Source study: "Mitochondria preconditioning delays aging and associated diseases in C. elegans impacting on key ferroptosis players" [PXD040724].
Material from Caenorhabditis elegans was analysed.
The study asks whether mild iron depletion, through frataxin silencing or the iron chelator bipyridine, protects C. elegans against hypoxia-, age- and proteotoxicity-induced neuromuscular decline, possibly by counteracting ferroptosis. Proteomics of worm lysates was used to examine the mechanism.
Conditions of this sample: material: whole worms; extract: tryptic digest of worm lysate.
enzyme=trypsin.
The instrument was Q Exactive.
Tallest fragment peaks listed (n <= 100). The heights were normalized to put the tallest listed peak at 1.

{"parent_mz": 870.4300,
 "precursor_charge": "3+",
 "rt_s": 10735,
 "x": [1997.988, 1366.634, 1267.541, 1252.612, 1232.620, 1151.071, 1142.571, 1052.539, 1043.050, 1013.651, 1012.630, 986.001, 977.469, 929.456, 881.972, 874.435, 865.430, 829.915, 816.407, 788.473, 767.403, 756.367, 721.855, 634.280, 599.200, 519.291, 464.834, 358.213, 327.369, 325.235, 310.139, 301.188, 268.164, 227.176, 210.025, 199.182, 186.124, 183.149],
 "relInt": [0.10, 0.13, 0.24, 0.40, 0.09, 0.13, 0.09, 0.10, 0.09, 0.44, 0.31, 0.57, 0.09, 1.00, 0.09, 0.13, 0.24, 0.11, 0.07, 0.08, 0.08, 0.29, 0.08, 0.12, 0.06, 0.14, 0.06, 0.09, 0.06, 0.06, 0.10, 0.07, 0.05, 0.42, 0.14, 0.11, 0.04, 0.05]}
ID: RVC(cam)FISSPDVAHAAFAQIISEFSG - 90%
Formula: C117H177N31O35S
Monoisotopic mass: 2608.2744 Da
Matched intensity: 38%
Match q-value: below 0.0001
Protein: Trehalose-phosphatase (gob-1, Q9XTQ5)
Neutral mass: 2608.268 Da
Order taken from the database: R1-A11, H12-A14, I19-E21, F22-G24
Peaks accounted for:
- 310.139: y3
- 1232.620: b11
- 756.367: b14 2+
- 829.915: b15 2+
- 865.430: b16 2+
- 929.456: b17 2+
- 986.001: b18 2+
- 977.469: b18-NH3 2+